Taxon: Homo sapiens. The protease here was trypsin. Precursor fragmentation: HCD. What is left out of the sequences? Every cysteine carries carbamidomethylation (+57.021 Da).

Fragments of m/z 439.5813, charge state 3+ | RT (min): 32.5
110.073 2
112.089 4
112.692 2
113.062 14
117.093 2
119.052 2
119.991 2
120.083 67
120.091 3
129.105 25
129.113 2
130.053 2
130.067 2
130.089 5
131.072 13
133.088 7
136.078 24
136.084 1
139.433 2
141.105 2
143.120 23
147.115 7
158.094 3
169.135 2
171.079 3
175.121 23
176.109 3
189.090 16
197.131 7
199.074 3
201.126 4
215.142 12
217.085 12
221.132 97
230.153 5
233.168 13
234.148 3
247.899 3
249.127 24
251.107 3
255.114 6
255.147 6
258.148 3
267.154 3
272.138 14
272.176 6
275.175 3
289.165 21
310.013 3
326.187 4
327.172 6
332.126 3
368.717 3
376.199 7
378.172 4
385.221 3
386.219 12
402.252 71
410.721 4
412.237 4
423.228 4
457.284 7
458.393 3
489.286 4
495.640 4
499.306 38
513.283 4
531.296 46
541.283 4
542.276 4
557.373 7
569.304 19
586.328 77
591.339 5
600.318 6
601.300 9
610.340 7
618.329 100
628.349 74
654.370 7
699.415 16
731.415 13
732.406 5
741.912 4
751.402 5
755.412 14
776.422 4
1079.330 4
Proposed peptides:
1) (carb)-LTKAEISELNR (confidence 90%)
2) LTK(carb)AEISELNR (confidence 10%)
Formula: C55H97N17O20; Share of listed intensity explained: 45%; Source protein: Keratin, type II cytoskeletal 72 (KRT72, Q14CN4); Protein positions: 338-348; Neutral mass: 1315.722 Da; Residues the ladder does not order: L1-T2, K3-A4
Ion assignments for the leading candidate:
| m/z | ion |
|---|---|
| 112.089 | Imm-R-NH3 |
| 129.105 | a1 |
| 158.094 | y1-NH3 |
| 175.121 | y1 |
| 189.090 | internal SE-CO |
| 199.074 | internal SE-H2O |
| 201.126 | internal IS |
| 217.085 | internal SE |
| 230.153 | a2 |
| 258.148 | b2 |
| 272.138 | y2-NH3 |
| 289.165 | y2 |
| 385.221 | y3-NH3 |
| 402.252 | y3 |
| 457.284 | b4 |
| 513.283 | y4-H2O |
| 531.296 | y4 |
| 569.304 | b5-NH3 |
| 586.328 | b5 |
| 600.318 | y5-H2O |
| 601.300 | y5-NH3 |
| 618.329 | y5 |
| 699.415 | b6 |
| 731.415 | y6 |